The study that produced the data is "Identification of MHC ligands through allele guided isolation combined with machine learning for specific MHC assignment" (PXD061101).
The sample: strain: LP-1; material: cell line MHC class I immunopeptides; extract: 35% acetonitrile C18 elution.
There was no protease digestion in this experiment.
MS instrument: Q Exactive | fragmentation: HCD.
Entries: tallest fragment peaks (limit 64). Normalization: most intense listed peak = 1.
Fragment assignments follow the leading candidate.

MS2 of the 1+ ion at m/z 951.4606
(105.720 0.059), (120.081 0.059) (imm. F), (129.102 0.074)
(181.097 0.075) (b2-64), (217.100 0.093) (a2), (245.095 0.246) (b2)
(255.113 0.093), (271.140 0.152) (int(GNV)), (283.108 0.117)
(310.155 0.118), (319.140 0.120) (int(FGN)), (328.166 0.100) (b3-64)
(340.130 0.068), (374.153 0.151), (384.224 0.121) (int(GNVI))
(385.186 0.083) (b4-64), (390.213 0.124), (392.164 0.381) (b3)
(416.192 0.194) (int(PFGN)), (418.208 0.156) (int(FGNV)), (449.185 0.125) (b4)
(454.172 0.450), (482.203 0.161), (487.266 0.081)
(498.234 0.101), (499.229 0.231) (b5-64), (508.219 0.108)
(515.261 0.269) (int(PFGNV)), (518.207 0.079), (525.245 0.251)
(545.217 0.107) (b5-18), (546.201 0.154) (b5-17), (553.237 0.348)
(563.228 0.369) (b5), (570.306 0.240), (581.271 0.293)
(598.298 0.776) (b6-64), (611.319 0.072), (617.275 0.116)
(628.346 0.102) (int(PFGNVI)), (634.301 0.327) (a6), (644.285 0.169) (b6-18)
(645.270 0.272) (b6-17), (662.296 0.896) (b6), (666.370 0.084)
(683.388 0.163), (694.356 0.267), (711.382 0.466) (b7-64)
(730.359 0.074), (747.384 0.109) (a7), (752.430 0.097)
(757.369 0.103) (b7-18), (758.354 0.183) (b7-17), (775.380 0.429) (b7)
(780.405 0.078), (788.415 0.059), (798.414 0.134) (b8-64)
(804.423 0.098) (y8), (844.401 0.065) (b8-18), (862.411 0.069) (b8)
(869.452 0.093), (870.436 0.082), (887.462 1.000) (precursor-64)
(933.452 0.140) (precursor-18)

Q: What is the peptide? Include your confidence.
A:
* M(+15.99)PFGNVISA [confident]

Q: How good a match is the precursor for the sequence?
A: By calculation the m/z is 951.4604, which means an error of +0.2 ppm.

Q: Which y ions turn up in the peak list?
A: y8.

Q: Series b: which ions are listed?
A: b2, b3, b4, b5, b6, b7 and b8.

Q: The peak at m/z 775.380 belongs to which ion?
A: Ion b7 is the peak at m/z 775.380: the first 7 residues (MPFGNVI), charge 1+.